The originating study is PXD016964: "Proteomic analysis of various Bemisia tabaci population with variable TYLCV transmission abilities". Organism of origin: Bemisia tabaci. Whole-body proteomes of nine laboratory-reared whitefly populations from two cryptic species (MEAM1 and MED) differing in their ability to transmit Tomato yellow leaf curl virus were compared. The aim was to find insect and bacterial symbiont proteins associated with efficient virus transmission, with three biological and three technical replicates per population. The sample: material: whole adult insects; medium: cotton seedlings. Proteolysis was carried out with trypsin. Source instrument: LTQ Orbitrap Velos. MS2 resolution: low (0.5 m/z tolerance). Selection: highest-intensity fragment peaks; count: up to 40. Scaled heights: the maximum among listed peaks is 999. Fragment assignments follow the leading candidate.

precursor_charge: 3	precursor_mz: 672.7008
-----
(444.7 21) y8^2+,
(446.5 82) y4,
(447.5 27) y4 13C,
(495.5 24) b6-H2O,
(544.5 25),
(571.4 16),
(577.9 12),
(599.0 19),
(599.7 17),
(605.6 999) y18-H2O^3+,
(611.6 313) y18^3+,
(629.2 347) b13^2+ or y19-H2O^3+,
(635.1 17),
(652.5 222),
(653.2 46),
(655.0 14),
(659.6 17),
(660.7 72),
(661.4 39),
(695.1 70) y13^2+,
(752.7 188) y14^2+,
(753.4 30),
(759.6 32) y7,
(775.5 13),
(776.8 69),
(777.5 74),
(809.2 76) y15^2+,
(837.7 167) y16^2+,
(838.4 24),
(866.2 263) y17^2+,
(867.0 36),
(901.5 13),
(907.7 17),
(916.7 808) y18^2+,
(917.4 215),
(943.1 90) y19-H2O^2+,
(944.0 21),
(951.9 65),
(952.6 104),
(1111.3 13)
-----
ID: IATGGLDATEAEKVVDTVVK (0.99)
Modifications: none | Formula: C87H150N22O32 | Calculated monoisotopic mass: 2015.0787 Da | Cleavages seen: 9 of 19 | Species: Bemisia tabaci | Measured neutral mass: 2015.081 Da